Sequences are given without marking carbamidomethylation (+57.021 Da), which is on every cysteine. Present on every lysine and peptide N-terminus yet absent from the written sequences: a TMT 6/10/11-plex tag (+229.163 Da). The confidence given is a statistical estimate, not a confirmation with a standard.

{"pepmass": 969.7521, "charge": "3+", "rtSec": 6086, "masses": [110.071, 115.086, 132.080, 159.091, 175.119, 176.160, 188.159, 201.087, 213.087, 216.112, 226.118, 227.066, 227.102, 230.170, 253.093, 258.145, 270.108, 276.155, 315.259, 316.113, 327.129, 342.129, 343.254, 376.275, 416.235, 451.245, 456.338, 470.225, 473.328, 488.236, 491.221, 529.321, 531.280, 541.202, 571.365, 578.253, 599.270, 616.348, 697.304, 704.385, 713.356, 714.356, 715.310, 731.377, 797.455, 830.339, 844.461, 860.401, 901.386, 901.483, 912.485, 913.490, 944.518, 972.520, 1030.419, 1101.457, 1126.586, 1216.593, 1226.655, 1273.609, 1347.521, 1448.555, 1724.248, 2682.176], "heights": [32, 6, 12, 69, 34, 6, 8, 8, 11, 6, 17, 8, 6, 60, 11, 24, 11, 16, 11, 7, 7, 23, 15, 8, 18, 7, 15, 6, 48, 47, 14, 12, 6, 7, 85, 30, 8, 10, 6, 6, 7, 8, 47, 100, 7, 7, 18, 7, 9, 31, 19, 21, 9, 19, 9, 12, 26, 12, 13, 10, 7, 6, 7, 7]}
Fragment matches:
175.119  y1
491.221  y5
578.253  y6
715.310  y7
830.339  y8
1030.419  y10
1101.457  y11
1347.521  y13
416.235  b2
529.321  b3
616.348  b4
731.377  b5
844.461  b6
901.483  b7
972.520  b8
1216.593  b10
1273.609  b11
697.304  y7-H2O
201.087  int AE
253.093  int DH
316.113  int AED
110.071  immonium H
159.091  immonium W
230.170  whole tag
Candidates:
1. GELSDLGAEDGWTMDAEADHSGGSDR - 99%
Modifications: only the fixed ones
Chemical formula: C115[13C]4H180N33[15N]O49S
Explained intensity: 50%
Protein match: A-kinase anchor protein 1, mitochondrial (AKAP1, Q92667)
Position in protein: 550-575
Neutral mass: 2906.234 Da
Order taken from the database: G1-E2, E9-D10, W12-T13, M14-D15, E17-A18, G22-D25

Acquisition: Biological source: Homo sapiens. Conditions of this sample: strain: KKU-100; material: biliary tract cancer cells; extract: whole proteome. Digested with trypsin. Mass spectrometer: Q Exactive.